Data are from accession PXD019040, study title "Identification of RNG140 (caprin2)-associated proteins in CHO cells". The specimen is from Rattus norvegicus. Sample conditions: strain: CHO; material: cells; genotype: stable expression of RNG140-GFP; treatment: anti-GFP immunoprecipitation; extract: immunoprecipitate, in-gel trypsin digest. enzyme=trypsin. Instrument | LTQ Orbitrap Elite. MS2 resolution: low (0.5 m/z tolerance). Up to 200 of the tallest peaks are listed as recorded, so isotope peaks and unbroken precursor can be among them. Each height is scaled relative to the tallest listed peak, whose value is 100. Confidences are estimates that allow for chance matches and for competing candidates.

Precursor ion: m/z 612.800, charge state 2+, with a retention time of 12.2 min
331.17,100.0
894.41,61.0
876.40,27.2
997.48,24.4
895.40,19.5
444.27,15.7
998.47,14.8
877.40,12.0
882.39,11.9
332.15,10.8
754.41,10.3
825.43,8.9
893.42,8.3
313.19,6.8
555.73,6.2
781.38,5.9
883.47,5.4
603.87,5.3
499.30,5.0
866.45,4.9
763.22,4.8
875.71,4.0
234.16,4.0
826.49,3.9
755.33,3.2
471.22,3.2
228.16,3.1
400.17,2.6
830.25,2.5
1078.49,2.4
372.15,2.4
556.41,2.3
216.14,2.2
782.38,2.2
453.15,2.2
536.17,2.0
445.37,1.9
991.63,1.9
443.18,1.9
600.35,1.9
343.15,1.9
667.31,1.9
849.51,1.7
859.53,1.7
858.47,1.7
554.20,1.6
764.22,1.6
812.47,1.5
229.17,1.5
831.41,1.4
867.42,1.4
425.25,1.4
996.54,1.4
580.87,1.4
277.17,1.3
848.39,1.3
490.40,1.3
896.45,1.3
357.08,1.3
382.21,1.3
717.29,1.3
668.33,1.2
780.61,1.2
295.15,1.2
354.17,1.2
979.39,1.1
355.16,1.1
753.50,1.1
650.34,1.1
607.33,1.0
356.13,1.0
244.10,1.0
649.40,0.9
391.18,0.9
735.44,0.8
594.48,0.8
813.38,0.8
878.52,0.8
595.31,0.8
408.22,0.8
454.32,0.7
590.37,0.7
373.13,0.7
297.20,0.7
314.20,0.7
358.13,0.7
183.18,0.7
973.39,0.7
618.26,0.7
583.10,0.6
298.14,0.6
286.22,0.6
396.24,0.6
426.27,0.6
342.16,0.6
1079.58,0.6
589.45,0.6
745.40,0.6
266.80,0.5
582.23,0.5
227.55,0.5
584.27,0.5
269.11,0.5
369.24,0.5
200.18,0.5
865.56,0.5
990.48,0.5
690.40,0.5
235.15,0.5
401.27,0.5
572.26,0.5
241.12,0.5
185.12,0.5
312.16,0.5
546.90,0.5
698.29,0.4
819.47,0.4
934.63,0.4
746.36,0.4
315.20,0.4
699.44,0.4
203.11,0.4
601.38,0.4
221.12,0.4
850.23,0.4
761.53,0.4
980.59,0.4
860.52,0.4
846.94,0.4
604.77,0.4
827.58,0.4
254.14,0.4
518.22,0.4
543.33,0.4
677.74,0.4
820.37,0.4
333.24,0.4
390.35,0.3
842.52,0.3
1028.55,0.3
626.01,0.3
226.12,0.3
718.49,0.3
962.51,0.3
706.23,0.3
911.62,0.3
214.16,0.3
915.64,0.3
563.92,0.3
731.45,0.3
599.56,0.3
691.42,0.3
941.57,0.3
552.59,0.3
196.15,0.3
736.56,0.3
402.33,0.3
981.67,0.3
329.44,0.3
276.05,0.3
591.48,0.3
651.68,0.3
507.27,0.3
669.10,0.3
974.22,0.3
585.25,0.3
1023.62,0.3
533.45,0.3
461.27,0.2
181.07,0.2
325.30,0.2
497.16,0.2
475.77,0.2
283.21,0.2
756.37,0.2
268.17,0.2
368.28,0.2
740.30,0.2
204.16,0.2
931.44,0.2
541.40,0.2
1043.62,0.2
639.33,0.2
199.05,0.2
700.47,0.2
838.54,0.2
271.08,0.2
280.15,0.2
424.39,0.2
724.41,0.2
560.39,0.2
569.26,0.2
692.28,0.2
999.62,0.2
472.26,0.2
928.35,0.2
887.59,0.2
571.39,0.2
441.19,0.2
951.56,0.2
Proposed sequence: GGLN[Deamidated]GAM[Oxidation]YLPSK
How sure: very strong, 98%
Chemical formula: C53H85N13O18S
Calculated mass: 1223.5856 Da
Backbone bonds with an ion: 9 of 11
Species: Rattus norvegicus
Neutral mass: 1223.585 Da
Order taken from the database: M7-Y8
Fragment assignments: 331.17 y(3), 894.41 b(9), 876.40 b(9)-H2O, 997.48 y(9), 895.40 b(9) isotope, 444.27 y(4), 998.47 y(9) isotope, 882.39 y(8), 754.41 y(6), 825.43 y(7), 313.19 y(3)-H2O, 555.73 y(10)++, 781.38 b(8), 883.47 y(8) isotope, 603.87 parent-H2O++, 499.30 y(9)++, 866.45 a(9), 763.22 b(8)-H2O, 234.16 y(2), 826.49 y(7) isotope, 755.33 y(6) isotope, 471.22 b(6), 228.16 b(3), 400.17 b(5), 1078.49 b(11), 372.15 a(5), 216.14 y(2)-H2O, 782.38 b(8) isotope, 453.15 b(6)-H2O, 445.37 y(4) isotope, 764.22 b(8)-H2O isotope, 454.32 b(6)-H2O isotope, 1079.58 b(11) isotope, 401.27 b(5) isotope, 472.26 b(6) isotope